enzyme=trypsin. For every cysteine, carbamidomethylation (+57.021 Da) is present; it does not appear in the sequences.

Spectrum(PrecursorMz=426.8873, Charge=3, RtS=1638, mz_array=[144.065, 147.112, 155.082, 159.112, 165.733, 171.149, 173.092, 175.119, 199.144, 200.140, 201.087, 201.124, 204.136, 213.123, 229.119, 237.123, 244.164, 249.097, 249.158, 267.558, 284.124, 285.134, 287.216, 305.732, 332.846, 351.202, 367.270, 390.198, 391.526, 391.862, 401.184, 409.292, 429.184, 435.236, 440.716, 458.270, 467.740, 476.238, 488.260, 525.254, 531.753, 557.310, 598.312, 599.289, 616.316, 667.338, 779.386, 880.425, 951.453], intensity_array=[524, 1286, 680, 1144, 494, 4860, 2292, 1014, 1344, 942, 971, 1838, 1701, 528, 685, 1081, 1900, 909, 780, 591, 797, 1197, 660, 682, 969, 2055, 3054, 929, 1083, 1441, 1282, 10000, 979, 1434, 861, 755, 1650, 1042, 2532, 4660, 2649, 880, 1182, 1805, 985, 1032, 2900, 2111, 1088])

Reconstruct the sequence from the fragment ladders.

The precursor is at m/z 426.8873, its charge is 3+, and its neutral mass is 1277.640 Da.

Starting from water plus a proton (19.018), the y series reads from the C-terminus:
y1 147.112: +128.094 = K
y2 204.136: +57.024 = G
y3 351.202: +147.066 = F
y4 488.260: +137.058 = H
y5 616.316: +128.056 = Q
y6 779.386: +163.070 = Y
y7 880.425: +101.039 = T
y8 951.453: +71.028 = A
The whole peptide (MH+) lies 327.19 above the last y ion, matching a gap that this step does not resolve

That gives [327.19]ATYQHFGK; these steps do not settle the rest.

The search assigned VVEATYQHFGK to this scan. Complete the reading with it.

VVE weighs 327.179, for the gap of 327.19.
Whole peptide: calculated 1277.640 Da, measured 1277.640.

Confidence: 0.99
Labelled peaks:
ion	m/z
a2	171.15
y6	779.39
y9-H2O²⁺	531.75
y4	488.26
y7	880.43
y3	351.20
y5-NH3	599.29
y2	204.14
b2	199.14
y1	147.11
y8	951.45
y8²⁺	476.24
y5	616.32
internal YQH	429.18
y6²⁺	390.20
y7²⁺	440.72